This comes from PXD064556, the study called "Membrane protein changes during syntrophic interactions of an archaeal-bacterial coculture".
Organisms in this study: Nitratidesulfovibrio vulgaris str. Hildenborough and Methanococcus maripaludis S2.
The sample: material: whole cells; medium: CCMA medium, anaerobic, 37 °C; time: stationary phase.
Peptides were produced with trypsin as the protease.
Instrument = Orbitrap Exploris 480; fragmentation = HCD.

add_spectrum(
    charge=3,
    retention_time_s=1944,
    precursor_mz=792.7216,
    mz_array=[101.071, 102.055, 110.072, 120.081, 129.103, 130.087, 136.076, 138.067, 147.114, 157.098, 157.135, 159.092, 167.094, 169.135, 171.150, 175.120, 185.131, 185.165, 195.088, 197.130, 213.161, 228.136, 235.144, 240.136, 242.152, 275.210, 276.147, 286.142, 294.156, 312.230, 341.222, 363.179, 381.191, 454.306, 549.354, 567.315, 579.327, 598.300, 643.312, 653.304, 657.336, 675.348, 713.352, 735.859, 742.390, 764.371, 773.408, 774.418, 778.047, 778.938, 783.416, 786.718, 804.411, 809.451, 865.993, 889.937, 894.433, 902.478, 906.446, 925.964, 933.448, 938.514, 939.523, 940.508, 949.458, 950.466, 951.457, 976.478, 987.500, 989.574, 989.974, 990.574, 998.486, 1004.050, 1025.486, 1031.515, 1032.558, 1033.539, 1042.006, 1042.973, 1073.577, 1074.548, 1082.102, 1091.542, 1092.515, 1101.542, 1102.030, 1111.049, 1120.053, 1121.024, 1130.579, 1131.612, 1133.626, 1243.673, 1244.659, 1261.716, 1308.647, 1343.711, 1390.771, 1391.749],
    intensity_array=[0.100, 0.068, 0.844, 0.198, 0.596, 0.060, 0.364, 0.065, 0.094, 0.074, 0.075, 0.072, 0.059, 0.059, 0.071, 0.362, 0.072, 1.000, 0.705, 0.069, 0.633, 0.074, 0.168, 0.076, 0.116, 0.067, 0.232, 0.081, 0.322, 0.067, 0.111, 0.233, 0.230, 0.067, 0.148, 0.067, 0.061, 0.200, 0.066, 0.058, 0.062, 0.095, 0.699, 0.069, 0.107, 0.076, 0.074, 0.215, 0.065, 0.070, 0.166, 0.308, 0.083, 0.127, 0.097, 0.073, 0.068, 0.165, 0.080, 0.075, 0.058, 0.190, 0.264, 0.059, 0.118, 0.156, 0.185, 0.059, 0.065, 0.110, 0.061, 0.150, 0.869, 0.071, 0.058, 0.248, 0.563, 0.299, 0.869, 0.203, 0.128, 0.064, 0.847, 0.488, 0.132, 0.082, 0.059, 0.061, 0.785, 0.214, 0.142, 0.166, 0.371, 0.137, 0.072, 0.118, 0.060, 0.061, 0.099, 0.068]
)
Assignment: HGVSPSGTIDWATTPRDFFER [probable]
Molecular formula: C106H154N30O33 | Calculated monoisotopic mass: 2375.1295 Da | Mass error: +5.7 ppm | Intensity explained: 46% | Cleavages seen: 8 of 20 | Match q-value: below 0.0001 | Measured neutral mass: 2375.143 Da
Fragment assignments:
ion	m/z
E immonium	102.055
H immonium	110.072
F immonium	120.081
int GV-CO	129.103
int GV	157.098
W immonium	159.092
a2	167.094
y1	175.120
b2	195.088
b3-H2O	276.147
b3	294.156
b4-H2O	363.179
b4	381.191
y4	598.300
y11²⁺	713.352
p-H2O³⁺	786.718
b17²⁺	889.937
y15²⁺	906.446
b10-H2O	933.448
y7-NH3	949.458
b10	951.457
y17-NH3²⁺	989.974
y17²⁺	998.486
y18²⁺	1042.006
y19²⁺	1091.542
b20-H2O²⁺	1092.515
y20-H2O²⁺	1111.049
y20²⁺	1120.053